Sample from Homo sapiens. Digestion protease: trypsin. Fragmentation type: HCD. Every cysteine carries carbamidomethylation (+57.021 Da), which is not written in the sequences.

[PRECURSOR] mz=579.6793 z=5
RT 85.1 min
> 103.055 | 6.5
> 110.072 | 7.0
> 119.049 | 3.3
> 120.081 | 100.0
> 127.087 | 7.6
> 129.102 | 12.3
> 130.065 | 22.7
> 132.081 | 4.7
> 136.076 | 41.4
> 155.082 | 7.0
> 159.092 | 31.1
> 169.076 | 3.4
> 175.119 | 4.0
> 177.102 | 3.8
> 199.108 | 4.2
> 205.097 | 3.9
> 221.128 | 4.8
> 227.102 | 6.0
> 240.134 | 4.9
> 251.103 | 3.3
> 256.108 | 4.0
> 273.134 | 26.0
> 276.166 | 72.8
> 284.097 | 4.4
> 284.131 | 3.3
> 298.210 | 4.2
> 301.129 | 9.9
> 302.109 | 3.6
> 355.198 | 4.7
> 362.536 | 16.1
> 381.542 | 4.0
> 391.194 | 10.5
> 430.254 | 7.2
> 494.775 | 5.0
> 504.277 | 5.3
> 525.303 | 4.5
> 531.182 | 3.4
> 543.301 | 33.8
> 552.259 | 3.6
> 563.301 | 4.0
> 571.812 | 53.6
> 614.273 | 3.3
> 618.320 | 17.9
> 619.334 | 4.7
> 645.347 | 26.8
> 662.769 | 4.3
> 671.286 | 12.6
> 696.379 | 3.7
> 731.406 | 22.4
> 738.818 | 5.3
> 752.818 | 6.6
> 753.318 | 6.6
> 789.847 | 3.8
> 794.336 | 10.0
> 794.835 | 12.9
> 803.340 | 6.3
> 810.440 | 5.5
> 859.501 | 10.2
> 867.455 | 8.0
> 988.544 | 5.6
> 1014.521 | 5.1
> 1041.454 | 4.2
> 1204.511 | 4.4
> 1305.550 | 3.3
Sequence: NWDDMKHLWDYTFGPEKLNIDTR, secure, 99%
PTMs: none; Chemical formula: C131H188N34O39S; Error: +3.7 ppm; Protein: Actin-related protein 2 (ACTR2, P61160); Taxon: Homo sapiens; Measured neutral mass: 2893.360 Da
Fragment annotation:
> 103.055 | 6.5 "?"
> 110.072 | 7.0 "immonium H"
> 119.049 | 3.3 "?"
> 120.081 | 100.0 "immonium F"
> 127.087 | 7.6 "int. GP-CO"
> 129.102 | 12.3 "?"
> 130.065 | 22.7 "?"
> 132.081 | 4.7 "?"
> 136.076 | 41.4 "immonium Y"
> 155.082 | 7.0 "int. GP"
> 159.092 | 31.1 "immonium W"
> 169.076 | 3.4 "?"
> 175.119 | 4.0 "y1"
> 177.102 | 3.8 "int. FG-CO"
> 199.108 | 4.2 "int. PE-CO"
> 205.097 | 3.9 "int. FG"
> 221.128 | 4.8 "?"
> 227.102 | 6.0 "int. PE"
> 240.134 | 4.9 "?"
> 251.103 | 3.3 "?"
> 256.108 | 4.0 "?"
> 273.134 | 26.0 "a2"
> 276.166 | 72.8 "y2"
> 284.097 | 4.4 "?"
> 284.131 | 3.3 "?"
> 298.210 | 4.2 "?"
> 301.129 | 9.9 "b2"
> 302.109 | 3.6 "?"
> 355.198 | 4.7 "int. PEK"
> 362.536 | 16.1 "y9³⁺"
> 381.542 | 4.0 "y10³⁺"
> 391.194 | 10.5 "y3"
> 430.254 | 7.2 "y7²⁺"
> 494.775 | 5.0 "y8²⁺"
> 504.277 | 5.3 "y4"
> 525.303 | 4.5 "?"
> 531.182 | 3.4 "b4"
> 543.301 | 33.8 "y9²⁺"
> 552.259 | 3.6 "int. HLWD"
> 563.301 | 4.0 "y10-NH3²⁺"
> 571.812 | 53.6 "y10²⁺"
> 614.273 | 3.3 "?"
> 618.320 | 17.9 "y5"
> 619.334 | 4.7 "?"
> 645.347 | 26.8 "y11²⁺"
> 662.769 | 4.3 "b10-NH3²⁺"
> 671.286 | 12.6 "b10²⁺"
> 696.379 | 3.7 "?"
> 731.406 | 22.4 "y6"
> 738.818 | 5.3 "?"
> 752.818 | 6.6 "b11²⁺"
> 753.318 | 6.6 "b11²⁺+i"
> 789.847 | 3.8 "?"
> 794.336 | 10.0 "b12-H2O²⁺"
> 794.835 | 12.9 "b12-NH3²⁺"
> 803.340 | 6.3 "b12²⁺"
> 810.440 | 5.5 "?"
> 859.501 | 10.2 "y7"
> 867.455 | 8.0 "?"
> 988.544 | 5.6 "y8"
> 1014.521 | 5.1 "?"
> 1041.454 | 4.2 "?"
> 1204.511 | 4.4 "?"
> 1305.550 | 3.3 "?"